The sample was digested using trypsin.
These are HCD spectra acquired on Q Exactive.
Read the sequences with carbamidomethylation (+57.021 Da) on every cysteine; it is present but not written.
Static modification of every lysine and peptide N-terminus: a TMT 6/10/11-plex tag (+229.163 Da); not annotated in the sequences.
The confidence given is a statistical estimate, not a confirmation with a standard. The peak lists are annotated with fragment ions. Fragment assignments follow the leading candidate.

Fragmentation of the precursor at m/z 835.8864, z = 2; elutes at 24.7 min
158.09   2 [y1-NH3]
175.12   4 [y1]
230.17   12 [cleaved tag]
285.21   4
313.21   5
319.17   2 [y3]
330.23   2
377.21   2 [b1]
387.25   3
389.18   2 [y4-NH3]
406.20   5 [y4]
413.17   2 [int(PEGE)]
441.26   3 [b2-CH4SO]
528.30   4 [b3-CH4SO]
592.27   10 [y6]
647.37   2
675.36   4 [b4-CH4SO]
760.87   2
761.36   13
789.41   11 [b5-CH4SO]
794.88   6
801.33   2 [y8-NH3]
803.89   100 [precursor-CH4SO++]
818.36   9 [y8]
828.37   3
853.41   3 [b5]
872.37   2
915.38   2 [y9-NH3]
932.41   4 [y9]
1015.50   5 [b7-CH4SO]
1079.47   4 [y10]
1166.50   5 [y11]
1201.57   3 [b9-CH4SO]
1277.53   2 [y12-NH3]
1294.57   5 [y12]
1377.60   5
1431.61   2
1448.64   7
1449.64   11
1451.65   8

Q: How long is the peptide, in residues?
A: A total of 13 residues.

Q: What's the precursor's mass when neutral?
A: M = (m/z − 1.00728) × 2 = 1669.758 Da.

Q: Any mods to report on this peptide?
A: Yes, it bears oxidation on M1.

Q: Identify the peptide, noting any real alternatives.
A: M[Oxidation]QSFNPEGESSGR
Confidence: 0.99

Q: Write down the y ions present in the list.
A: y1, y3, y4, y6, y8, y9, y10, y11 and y12.

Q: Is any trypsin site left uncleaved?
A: No missed cleavages.

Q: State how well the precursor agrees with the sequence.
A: By calculation the m/z is 835.8857, which means an error of +0.8 ppm.